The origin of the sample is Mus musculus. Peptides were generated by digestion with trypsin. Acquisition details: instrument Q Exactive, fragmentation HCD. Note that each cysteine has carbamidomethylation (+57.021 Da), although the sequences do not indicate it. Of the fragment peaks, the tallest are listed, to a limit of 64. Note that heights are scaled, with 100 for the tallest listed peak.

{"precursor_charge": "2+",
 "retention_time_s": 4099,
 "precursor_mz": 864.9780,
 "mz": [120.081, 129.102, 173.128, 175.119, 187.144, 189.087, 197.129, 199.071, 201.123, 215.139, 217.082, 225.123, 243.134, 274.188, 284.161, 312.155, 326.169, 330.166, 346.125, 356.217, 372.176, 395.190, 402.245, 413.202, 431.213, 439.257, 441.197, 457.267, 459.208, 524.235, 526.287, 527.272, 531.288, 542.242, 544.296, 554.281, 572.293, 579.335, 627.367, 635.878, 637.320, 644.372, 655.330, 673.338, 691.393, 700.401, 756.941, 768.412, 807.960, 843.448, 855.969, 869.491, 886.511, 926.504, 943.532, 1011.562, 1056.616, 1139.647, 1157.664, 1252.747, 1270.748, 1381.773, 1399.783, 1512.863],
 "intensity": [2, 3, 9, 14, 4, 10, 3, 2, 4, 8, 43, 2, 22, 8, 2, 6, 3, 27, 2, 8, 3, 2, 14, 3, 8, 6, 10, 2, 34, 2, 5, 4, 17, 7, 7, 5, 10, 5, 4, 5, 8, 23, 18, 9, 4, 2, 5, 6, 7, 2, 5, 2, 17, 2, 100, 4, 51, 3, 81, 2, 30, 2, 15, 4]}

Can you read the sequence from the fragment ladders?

The neutral mass calculated from the precursor m/z 864.9780 and charge 2+ is 1727.941 Da.

y ladder, read from the C-terminal end, beginning with water plus a proton (19.018):
y1 175.119: +156.101 = R
y2 274.188: +99.069 = V
y3 402.245: +128.057 = Q
y4 531.288: +129.043 = E
y5 644.372: +113.084 = L/I
y(n) 886.511: +242.139 = a gap, perhaps E + L/I, or K + N
y(n) 943.532: +57.021 = G
y(n) 1056.616: +113.084 = L/I
y(n) 1157.664: +101.048 = T
y(n) 1270.748: +113.084 = L/I
y(n) 1399.783: +129.035 = E
y(n) 1512.863: +113.080 = L/I
Going from the last y ion to the whole peptide (MH+): 216.09 = a gap, perhaps D + T, or E + S

The b series goes from the N-terminus, and its starting value is a proton (1.007):
b2 217.082: +216.075 = a gap, perhaps D + T, or E + S
b3 330.166: +113.084 = L/I
b4 459.208: +129.042 = E
b5 572.293: +113.085 = L/I
b6 673.338: +101.045 = T
b8 843.448: +170.110 = a gap, perhaps A + V, or G + L/I

Partial sequence: <216.075>LELTLG<242.139>LEQVR. L stands for leucine or isoleucine, which have the same mass.

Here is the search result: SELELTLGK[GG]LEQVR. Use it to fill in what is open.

SE accounts for the 216.075 gap (calc. 216.075).
K[GG] accounts for the 242.139 gap (calc. 242.138).
Calculated mass 1727.942 Da; observed 1727.941 Da.

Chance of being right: 99%
Peak labels: y1 +R 175.119 | y2 +V 274.188 | y3 +Q 402.245 | y4 +E 531.288 | y5 +L 644.372 | y6 +K[GG] 886.511 | y7 +G 943.532 | y8 +L 1056.616 | y9 +T 1157.664 | y9^2+ 579.335 | y10 +L 1270.748 | y10^2+ 635.878 | y11 +E 1399.783 | y11^2+ 700.401 | y12 +L 1512.863 | y12^2+ 756.941 | b2 +SE 217.082 | b3 +L 330.166 | b4 +E 459.208 | b5 +L 572.293 | b6 +T 673.338 | b8 +LG 843.448 | y6-NH3 869.491 | y7-NH3 926.504 | y9-H2O 1139.647 | y10-H2O 1252.747 | y10-NH3^2+ 627.367 | y11-H2O 1381.773 | y11-H2O^2+ 691.393 | b2-H2O 199.071 | b3-H2O 312.155 | b4-H2O 441.197 | b5-H2O 554.281 | b6-H2O 655.330 | b7-H2O 768.412 | a2 189.087 | a4 431.213 | a5 544.296 | precursor-H2O^2+ 855.969 | int(LT-CO) 187.144 | int(LT-H2O) 197.129 | int(LT) 215.139 | int(EL-H2O) 225.123 | int(EL) 243.134 | int(LEL) 356.217 | int(ELE) 372.176 | int(LELT) 457.267